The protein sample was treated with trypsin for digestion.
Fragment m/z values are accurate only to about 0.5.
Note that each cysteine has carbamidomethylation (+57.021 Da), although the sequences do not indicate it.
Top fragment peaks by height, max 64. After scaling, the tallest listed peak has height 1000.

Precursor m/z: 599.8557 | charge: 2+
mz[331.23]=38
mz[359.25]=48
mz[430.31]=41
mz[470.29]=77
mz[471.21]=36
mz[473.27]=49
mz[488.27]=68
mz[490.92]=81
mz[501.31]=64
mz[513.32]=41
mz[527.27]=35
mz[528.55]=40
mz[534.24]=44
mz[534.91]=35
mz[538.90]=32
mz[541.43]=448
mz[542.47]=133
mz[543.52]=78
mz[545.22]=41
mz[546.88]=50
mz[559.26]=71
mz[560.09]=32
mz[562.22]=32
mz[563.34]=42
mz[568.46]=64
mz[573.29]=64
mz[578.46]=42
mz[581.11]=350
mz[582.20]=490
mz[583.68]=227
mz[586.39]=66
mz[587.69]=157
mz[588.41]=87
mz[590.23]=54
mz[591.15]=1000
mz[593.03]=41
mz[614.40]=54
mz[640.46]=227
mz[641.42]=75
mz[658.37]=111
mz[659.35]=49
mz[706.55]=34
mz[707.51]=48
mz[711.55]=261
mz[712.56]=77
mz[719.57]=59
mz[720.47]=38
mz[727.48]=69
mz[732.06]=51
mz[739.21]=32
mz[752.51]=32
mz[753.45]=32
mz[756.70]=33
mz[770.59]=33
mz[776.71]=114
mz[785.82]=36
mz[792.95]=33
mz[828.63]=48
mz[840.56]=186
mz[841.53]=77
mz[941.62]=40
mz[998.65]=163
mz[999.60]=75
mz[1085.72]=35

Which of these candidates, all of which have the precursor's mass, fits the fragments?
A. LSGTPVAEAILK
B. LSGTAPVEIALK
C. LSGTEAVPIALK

Choose C, LSGTEAVPIALK. Matched b and y ions by option: 8 for A, 11 for B and 14 for C.

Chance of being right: 99%
Peak assignments: 359.25: b4 | 470.29: b5-H2O | 488.27: b5 | 490.92: y10-H2O²⁺ | 541.43: y5 | 542.47: y5 13C | 559.26: b6 | 560.09: b6 13C | 591.15: prec-H2O²⁺ | 640.46: y6 | 641.42: y6 13C | 658.37: b7 | 659.35: b7 13C | 711.55: y7 | 712.56: y7 13C | 727.48: a8 | 840.56: y8 | 841.53: y8 13C | 941.62: y9 | 998.65: y10 | 999.60: y10 13C | 1085.72: y11